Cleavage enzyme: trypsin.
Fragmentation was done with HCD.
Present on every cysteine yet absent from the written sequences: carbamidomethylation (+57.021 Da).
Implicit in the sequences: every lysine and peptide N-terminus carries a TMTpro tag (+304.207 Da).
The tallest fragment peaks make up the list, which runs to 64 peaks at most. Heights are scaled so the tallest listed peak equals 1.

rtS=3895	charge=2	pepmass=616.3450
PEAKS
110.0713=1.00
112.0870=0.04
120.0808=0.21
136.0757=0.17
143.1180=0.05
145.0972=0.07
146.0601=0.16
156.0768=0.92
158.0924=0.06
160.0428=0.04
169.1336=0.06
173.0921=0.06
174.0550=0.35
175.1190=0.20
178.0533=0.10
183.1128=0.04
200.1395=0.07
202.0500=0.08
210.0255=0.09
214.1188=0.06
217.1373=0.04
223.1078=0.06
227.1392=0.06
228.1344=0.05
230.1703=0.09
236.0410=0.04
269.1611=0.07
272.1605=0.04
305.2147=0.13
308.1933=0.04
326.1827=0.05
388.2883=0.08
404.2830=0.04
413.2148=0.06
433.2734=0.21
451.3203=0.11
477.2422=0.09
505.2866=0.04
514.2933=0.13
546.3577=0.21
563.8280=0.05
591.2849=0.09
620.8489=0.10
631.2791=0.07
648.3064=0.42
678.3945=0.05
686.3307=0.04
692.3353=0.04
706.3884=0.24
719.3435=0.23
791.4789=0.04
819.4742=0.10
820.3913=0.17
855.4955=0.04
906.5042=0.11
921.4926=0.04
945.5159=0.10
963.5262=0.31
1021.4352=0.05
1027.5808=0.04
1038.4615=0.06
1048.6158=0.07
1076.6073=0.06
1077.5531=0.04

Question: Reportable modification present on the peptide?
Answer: The answer is no.

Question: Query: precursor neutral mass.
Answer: 1230.675 Da, which is the difference m/z − 1.00728 multiplied by 2.

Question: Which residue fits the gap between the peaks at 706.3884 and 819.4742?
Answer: Gap 113.0858: leucine or isoleucine (L/I), residue mass 113.0841.

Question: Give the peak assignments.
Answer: {"156.0768": "y1 +H", "269.1611": "y2 +L", "326.1827": "y3 +G", "413.2148": "y4 +S", "686.3307": "y6 +CL", "433.2734": "b1 +Q", "546.3577": "b2 +I", "706.3884": "b3 +C", "819.4742": "b4 +L", "906.5042": "b5 +S", "963.5262": "b6 +G", "1076.6073": "b7 +L", "945.5159": "b6-H2O", "678.3945": "a3", "791.4789": "a4", "1048.6158": "a7", "110.0713": "immonium H", "305.2147": "tag ion"}

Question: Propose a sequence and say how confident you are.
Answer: QICLSGLH, firm, 99%

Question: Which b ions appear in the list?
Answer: b1, b2, b3, b4, b5, b6 and b7.

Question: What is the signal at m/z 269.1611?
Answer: m/z 269.1611: y2, the last 2 residues (LH), charge 1+.

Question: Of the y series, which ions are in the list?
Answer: y1, y2, y3, y4 and y6.

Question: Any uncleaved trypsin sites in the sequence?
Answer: Missed cleavages: none.